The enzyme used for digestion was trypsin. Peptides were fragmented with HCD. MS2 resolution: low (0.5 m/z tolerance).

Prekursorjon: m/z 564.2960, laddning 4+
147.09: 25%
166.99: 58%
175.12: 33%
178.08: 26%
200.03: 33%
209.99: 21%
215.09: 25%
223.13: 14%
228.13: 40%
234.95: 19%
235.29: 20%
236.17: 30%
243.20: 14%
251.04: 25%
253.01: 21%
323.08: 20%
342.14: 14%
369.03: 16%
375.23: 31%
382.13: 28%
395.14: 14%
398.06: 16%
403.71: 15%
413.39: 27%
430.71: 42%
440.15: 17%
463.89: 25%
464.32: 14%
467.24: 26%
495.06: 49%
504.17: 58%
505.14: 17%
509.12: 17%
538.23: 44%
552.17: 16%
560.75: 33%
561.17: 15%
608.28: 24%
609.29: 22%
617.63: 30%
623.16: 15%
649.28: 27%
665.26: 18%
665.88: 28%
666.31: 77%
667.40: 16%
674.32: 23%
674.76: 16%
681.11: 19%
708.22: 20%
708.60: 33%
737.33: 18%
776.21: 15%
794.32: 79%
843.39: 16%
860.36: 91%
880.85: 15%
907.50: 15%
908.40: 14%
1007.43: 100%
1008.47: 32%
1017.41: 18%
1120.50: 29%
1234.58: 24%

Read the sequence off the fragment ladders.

The precursor ion (m/z 564.2960, charge 4+) has a neutral mass of 2253.155 Da.

y ions: C-terminus first, starting mass water plus a proton (19.018):
y1 175.12: +156.10 = R
y3 375.23: +200.11 = a gap that fits A + E, or L/I + S, or T + V (order open)
y4 538.23: +163.00 = Y
y5 666.31: +128.08 = K/Q
y6 860.36: +194.05 = H(+57.02)
y7 1007.43: +147.07 = F
y8 1120.50: +113.07 = L/I
y9 1234.58: +114.08 = N
Remaining mass between the last y ion and MH+: 1019.58 = a stretch that the mass alone does not identify

The b series goes from the N-terminus, and its starting value is a proton (1.007):
b2 243.20: +242.19 = a gap that fits E + L/I, or K/Q + N (order open)
b4 495.06: +251.86 = a gap that fits D + H (order open)
b5 608.28: +113.22 = L/I
b6 737.33: +129.05 = E
b7 794.32: +56.99 = G
b8 907.50: +113.18 = L/I

Across the two ladders, b 907.50 to the complement of y 1234.58: 113.09 = L/I

What the steps support is [242.19 Da][251.86 Da]LEGLLNLFH[Carbamidomethyl](K/Q)Y[200.11 Da]R; they leave the rest open. L is written for L/I.

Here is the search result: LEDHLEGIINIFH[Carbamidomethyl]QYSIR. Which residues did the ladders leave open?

242.19 Da is LE, whose residues add up to 242.127.
251.86 Da is DH, whose residues add up to 252.086.
200.11 Da is SI, whose residues add up to 200.116.
The whole peptide comes to 2253.154 Da, against 2253.155 measured.

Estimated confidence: 0.90
Interpreted peaks: 175.12 (y(1)); 215.09 (a(2)); 243.20 (b(2)); 369.03 (b(6)^2); 375.23 (y(3)); 430.71 (y(6)^2); 495.06 (b(4)); 504.17 (y(7)^2); 538.23 (y(4)); 560.75 (y(8)^2); 608.28 (b(5)); 617.63 (y(9)^2); 649.28 (y(5)-NH3); 666.31 (y(5)); 667.40 (y(5) 13C); 674.32 (y(10)^2); 737.33 (b(6)); 776.21 (b(7)-H2O); 794.32 (b(7)); 843.39 (y(6)-NH3); 860.36 (y(6)); 880.85 (y(14)^2); 907.50 (b(8)); 1007.43 (y(7)); 1008.47 (y(7) 13C); 1120.50 (y(8)); 1234.58 (y(9))